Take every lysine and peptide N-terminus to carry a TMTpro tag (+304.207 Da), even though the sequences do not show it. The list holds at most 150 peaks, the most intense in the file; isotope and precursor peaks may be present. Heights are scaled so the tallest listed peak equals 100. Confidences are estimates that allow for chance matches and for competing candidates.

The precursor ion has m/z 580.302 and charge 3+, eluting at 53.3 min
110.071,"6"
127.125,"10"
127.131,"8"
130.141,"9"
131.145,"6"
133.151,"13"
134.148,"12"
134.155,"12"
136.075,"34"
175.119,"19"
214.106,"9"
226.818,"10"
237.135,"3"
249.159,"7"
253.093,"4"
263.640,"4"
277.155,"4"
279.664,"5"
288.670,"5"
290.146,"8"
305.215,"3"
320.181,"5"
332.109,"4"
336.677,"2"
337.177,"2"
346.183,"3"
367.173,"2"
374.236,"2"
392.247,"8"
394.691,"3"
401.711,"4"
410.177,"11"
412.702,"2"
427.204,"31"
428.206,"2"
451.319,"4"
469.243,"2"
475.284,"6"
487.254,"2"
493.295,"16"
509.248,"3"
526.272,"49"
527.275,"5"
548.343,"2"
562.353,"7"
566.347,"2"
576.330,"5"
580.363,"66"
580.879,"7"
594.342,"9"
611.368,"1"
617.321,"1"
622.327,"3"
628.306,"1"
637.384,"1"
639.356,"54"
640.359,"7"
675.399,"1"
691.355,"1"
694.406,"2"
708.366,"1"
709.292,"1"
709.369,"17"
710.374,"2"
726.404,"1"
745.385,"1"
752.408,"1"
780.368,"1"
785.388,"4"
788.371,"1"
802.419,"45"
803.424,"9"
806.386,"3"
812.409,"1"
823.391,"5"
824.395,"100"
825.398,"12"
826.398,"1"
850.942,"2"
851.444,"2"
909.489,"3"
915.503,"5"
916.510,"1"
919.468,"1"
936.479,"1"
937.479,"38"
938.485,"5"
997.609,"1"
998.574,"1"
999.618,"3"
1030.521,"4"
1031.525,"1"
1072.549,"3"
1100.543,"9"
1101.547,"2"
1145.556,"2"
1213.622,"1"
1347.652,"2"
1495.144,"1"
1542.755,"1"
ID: STTDDLYLVHDR
Posterior probability: 99%
Calculated mass: 1737.8858 Da | Share of listed intensity explained: 80% | Bonds covered: 11 of 11 | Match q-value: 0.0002 | Order not fixed by the main ion series: none
Ions assigned: {"175.119": "y1", "290.146": "y2", "427.204": "y3", "214.106": "y3²⁺", "526.272": "y4", "263.640": "y4²⁺", "639.356": "y5", "320.181": "y5²⁺", "802.419": "y6", "401.711": "y6²⁺", "915.503": "y7", "1030.521": "y8", "1145.556": "y9", "1347.652": "y11", "392.247": "b1", "493.295": "b2", "594.342": "b3", "709.369": "b4", "824.395": "b5", "937.479": "b6", "1100.543": "b7", "1213.622": "b8", "410.177": "y3-NH3", "509.248": "y4-NH3", "622.327": "y5-NH3", "785.388": "y6-NH3", "475.284": "b2-H2O", "576.330": "b3-H2O", "691.355": "b4-H2O", "806.386": "b5-H2O", "919.468": "b6-H2O", "566.347": "a3", "909.489": "a6", "1072.549": "a7", "237.135": "internal VH", "249.159": "internal LY-CO", "253.093": "internal HD", "277.155": "internal LY", "332.109": "internal TDD", "110.071": "imm. H", "136.075": "imm. Y", "305.215": "whole tag", "127.125": "reporter ion", "127.131": "reporter ion", "130.141": "reporter ion", "131.145": "reporter ion", "133.151": "reporter ion", "134.148": "reporter ion", "134.155": "reporter ion", "428.206": "y3 isotope", "527.275": "y4 isotope", "640.359": "y5 isotope", "710.374": "b4 isotope", "803.424": "y6 isotope", "825.398": "b5 isotope", "826.398": "b5 2nd isotope", "916.510": "y7 isotope", "938.485": "b6 isotope", "1031.525": "y8 isotope", "1101.547": "b7 isotope"}

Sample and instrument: Proteins were subjected to digestion with trypsin. These spectra were measured on Orbitrap Fusion Lumos.